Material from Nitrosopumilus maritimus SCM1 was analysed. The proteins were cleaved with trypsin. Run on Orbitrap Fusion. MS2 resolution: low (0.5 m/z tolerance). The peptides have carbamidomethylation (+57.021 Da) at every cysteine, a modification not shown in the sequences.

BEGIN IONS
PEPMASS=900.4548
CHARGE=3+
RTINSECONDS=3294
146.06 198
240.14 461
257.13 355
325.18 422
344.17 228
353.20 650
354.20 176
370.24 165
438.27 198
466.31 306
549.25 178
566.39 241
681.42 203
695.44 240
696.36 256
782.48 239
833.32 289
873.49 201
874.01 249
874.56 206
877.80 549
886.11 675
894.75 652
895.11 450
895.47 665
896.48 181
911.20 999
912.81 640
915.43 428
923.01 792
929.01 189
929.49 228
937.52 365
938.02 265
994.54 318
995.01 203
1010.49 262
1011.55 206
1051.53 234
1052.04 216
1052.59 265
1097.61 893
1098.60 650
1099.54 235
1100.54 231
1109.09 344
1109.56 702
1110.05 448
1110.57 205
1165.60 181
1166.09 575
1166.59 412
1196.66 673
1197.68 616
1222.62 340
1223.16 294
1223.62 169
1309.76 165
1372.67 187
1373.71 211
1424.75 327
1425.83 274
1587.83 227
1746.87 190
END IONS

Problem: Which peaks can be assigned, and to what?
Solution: 240.14 is b2-NH3; 257.13 is b2; 353.20 is b3-NH3; 354.20 is b3-NH3 M+1; 370.24 is b3; 438.27 is y3; 466.31 is b4-NH3; 549.25 is y9++ or y4-NH3; 566.39 is y4; 681.42 is y5; 695.44 is b6-H2O or y18-H2O+++; 782.48 is y6; 873.49 is y15++; 894.75 is precursor-H2O+++; 895.47 is y7; 896.48 is y7 M+1; 937.52 is y16++; 1010.49 is y8; 1051.53 is y18++; 1097.61 is y9; 1098.60 is y9 M+1; 1109.09 is y19++; 1165.60 is y20++; 1196.66 is y10; 1197.68 is y10 M+1; 1309.76 is y11; 1372.67 is b12-H2O; 1424.75 is y12; 1425.83 is y12 M+1; 1587.83 is y13

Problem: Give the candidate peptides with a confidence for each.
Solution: QQILDDIQGTYDIVSDLTDQYKK, very high, 99%

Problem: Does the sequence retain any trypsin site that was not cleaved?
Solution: The number of missed sites is 1: after K22.